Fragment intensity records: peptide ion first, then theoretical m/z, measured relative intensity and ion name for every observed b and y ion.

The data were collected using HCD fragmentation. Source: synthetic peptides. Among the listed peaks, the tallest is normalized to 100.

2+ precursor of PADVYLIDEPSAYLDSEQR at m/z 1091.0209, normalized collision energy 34
169.097 11.7 b(2)
175.119 11.3 y(1)
284.124 100.0 b(3)
303.178 15.9 y(2)
383.193 48.1 b(4)
432.220 1.4 y(3)
519.252 41.3 y(4)
546.256 32.4 b(5)
634.279 6.2 y(5)
659.340 19.8 b(6)
747.363 6.1 y(6)
772.424 2.8 b(7)
887.451 3.1 b(8)
910.427 6.6 y(7)
981.464 5.1 y(8)
1068.496 5.8 y(9)
1165.548 76.1 y(10)
1294.591 33.6 y(11)
1409.618 51.3 y(12)
1522.702 36.2 y(13)
1635.786 22.3 y(14)
1798.849 11.3 y(15)

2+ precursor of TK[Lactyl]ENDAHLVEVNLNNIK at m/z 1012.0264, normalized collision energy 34
147.113 56.7 y(1)
260.197 31.9 y(2)
302.171 89.3 b(2)
374.240 50.1 y(3)
431.214 30.2 b(3)
488.283 84.7 y(4)
578.340 10.6 y(10)²⁺
601.367 21.1 y(5)
605.291 52.0 b(10)²⁺
646.870 18.5 y(11)²⁺
654.825 28.5 b(11)²⁺
660.284 21.8 b(5)
711.847 45.7 b(12)²⁺
715.410 51.6 y(6)
731.321 17.6 b(6)
796.923 8.3 y(14)²⁺
814.478 39.4 y(7)
861.444 17.3 y(15)²⁺
868.380 100.0 b(7)
943.521 59.1 y(8)
981.464 98.4 b(8)
1042.589 71.0 y(9)
1080.532 79.5 b(9)
1155.673 52.4 y(10)
1209.575 65.9 b(10)
1292.732 60.1 y(11)
1308.643 52.5 b(11)
1363.769 12.4 y(12)
1422.686 54.5 b(12)
1535.770 30.2 b(13)
1592.839 11.4 y(14)
1649.813 16.5 b(14)
1721.882 11.9 y(15)

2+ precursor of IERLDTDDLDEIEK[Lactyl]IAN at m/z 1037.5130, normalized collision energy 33
133.061 21.7 y(1)
204.098 19.4 y(2)
243.134 8.6 b(2)
399.235 6.7 b(3)
536.269 5.6 b(9)²⁺
593.783 12.4 b(10)²⁺
627.346 28.0 b(5)
658.304 16.3 b(11)²⁺
843.421 29.8 b(7)
958.448 47.7 b(8)
1071.532 20.5 b(9)
1186.559 66.4 b(10)
1315.601 100.0 b(11)
1428.685 30.2 b(12)
1557.728 96.7 b(13)
1757.844 17.7 b(14)